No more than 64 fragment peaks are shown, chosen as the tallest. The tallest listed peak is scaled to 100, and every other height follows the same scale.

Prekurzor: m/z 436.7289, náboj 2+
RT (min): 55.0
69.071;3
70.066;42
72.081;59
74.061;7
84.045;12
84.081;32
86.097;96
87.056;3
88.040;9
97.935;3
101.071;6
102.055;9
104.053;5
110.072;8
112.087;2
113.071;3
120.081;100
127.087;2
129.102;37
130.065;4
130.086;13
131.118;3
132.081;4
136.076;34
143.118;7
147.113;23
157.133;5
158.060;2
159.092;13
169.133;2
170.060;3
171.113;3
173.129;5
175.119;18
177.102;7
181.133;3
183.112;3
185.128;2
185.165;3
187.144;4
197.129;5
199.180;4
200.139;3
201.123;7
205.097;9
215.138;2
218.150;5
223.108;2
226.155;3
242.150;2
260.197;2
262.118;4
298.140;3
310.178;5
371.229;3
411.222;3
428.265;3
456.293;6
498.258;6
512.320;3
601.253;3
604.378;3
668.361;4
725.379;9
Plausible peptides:
* FGGISTYK [0.99]
PTMs: none
Molecular formula: C41H61N9O12
Monoisotopic mass: 871.4440 Da
Mass error: -0.8 ppm
Intensity explained: 59%
Backbone bonds with an ion: 7 of 7
Organism: Nematostella vectensis
Neutral mass: 871.443 Da
Residues whose order the peaks leave open: none
Peaks accounted for: 74.06 (immonium T); 84.08 (immonium K-NH3); 86.10 (immonium L/I); 120.08 (immonium F); 129.10 (y1-H2O); 130.09 (y1-NH3); 136.08 (immonium Y); 143.12 (internal GI-CO); 147.11 (y1); 171.11 (internal GI); 173.13 (internal IS-CO); 177.10 (a2); 183.11 (internal IS-H2O); 201.12 (internal IS); 205.10 (b2); 262.12 (b3); 310.18 (y2); 411.22 (y3); 498.26 (y4); 668.36 (y6); 725.38 (y7)

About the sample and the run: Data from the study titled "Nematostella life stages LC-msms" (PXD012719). Species: Nematostella vectensis. The proteins had been digested by trypsin. Mass spectrometer Q Exactive, fragmentation HCD.